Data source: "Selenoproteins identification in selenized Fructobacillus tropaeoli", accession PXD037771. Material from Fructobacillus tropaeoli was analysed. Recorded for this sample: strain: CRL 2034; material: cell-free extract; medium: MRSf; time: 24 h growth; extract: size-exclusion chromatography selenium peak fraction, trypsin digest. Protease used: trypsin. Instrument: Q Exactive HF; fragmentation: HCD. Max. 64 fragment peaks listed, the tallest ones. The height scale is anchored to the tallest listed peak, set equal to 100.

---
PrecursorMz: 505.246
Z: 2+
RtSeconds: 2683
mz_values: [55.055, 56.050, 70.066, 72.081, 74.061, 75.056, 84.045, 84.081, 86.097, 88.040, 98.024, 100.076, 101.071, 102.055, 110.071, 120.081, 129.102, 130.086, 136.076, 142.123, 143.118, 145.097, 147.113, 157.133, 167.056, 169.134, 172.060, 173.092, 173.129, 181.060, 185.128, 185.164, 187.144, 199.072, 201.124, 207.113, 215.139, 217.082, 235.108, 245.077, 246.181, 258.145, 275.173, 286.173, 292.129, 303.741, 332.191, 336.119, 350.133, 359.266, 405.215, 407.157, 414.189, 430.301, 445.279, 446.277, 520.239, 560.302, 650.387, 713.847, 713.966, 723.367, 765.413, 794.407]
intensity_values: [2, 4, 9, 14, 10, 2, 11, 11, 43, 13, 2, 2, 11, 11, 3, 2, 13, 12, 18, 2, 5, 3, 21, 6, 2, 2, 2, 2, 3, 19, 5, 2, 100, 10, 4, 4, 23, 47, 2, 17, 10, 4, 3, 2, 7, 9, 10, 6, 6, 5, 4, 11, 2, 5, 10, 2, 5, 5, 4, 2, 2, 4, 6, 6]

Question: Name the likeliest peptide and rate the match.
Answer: DEDGYALVK
Certainty: 99%
Not ruled out: none close

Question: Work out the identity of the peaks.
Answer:
72.08 → imm. V
84.05 → imm. E-H2O
84.08 → imm. K-NH3
86.10 → imm. L/I
88.04 → a1
102.06 → imm. E
129.10 → y1-H2O
130.09 → y1-NH3
136.08 → imm. Y
147.11 → y1
217.08 → a2
245.08 → b2
246.18 → y2
292.13 → int(GYA)
336.12 → int(DGY)
359.27 → y3
405.22 → int(GYAL)
407.16 → int(DGYA)
430.30 → y4
650.39 → y6
765.41 → y7

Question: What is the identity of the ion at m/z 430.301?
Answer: What appears at m/z 430.301 is y4, namely the last 4 residues (ALVK), charge 1+.

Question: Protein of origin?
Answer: Aldo/keto reductase family (PdxI) (R53137_KAKDMLNK_00488, A0ABM9MRF0), residues 35 to 43 (not unique: other genes encoding it, 1).

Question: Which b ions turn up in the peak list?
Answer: b2.

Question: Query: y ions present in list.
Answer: y1, y2, y3, y4, y6 and y7.